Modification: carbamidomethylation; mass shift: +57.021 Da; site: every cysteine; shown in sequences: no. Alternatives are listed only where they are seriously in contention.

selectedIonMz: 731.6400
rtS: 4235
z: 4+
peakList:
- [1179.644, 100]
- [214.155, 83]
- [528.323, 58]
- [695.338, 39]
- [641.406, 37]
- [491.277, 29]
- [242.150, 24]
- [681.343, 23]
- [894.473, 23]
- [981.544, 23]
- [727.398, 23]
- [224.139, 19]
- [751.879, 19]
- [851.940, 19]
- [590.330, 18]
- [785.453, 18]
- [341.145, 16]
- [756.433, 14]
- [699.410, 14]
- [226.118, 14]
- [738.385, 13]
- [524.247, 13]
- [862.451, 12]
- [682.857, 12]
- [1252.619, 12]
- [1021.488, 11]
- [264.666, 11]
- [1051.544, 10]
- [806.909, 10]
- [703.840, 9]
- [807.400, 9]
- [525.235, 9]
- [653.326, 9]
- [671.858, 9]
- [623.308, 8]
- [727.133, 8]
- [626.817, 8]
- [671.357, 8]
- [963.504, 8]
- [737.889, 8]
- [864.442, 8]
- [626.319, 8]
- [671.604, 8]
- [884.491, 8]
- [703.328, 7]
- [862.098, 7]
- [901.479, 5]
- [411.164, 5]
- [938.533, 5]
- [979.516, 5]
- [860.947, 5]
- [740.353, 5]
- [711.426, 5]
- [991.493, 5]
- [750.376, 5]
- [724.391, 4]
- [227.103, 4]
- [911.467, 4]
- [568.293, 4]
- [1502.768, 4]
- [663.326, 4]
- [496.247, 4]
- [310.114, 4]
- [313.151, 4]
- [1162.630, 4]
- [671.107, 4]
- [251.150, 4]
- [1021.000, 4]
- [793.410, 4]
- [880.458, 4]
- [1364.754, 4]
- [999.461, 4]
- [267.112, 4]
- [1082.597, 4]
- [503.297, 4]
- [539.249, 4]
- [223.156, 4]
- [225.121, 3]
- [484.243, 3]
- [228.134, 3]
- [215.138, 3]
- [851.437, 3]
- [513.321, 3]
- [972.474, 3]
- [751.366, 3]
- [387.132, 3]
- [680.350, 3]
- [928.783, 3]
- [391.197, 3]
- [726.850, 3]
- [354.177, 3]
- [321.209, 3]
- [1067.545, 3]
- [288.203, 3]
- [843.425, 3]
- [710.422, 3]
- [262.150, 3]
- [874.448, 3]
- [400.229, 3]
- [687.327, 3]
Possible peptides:
1. QLPSAGPDKNLVTGDHIPTPQDLPQRK at M+1 [likely]
2. QLPSAGPDKN[Deamidated]LVTGDHIPTPQDLPQRK [unlikely]
Protein match: Alpha-endosulfine (ENSA, O43768); Neutral mass: 2922.531 Da (M+1 peak)
Marked peaks (top candidate): 1179.644 = y10, 214.155 = a2, 528.323 = y4, 641.406 = y5, 491.277 = y8 2+, 242.150 = b2, 681.343 = b14-NH3 2+, 894.473 = b9, 981.544 = y8, 224.139 = b2-H2O, 851.940 = y15 2+, 590.330 = y10 2+, 341.145 = internal PQD, 756.433 = y6, 226.118 = internal PQ, 738.385 = b15-H2O 2+, 264.666 = y4 2+, 806.909 = b16-H2O 2+, 807.400 = b16-NH3 2+, 671.858 = y25 4+ M+3, 727.133 = p-NH3 4+, 671.357 = y25 4+ M+1, 671.604 = y25 4+ M+2, 884.491 = y7, 901.479 = y16 2+, 411.164 = internal TGDH, 991.493 = b10-NH3, 568.293 = y15 3+, 496.247 = b10-NH3 2+, 310.114 = internal GDH, 313.151 = internal PSAG, 1162.630 = y10-NH3, 671.107 = y25 4+, 251.150 = internal HI, 1082.597 = y9, 223.156 = internal HI-CO, 225.121 = b2-NH3, 228.134 = internal NL, 680.350 = b20 3+, 321.209 = y5 2+, 843.425 = y15-NH3 2+

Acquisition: Sample origin: Homo sapiens. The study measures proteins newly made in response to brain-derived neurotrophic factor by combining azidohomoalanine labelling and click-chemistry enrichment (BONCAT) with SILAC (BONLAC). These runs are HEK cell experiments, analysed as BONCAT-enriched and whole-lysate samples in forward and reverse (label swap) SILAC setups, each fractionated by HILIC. Recorded for this sample: material: cultured cells; fraction: HILIC fraction 13. Digestion protease: trypsin. Method used for fragmentation: HCD.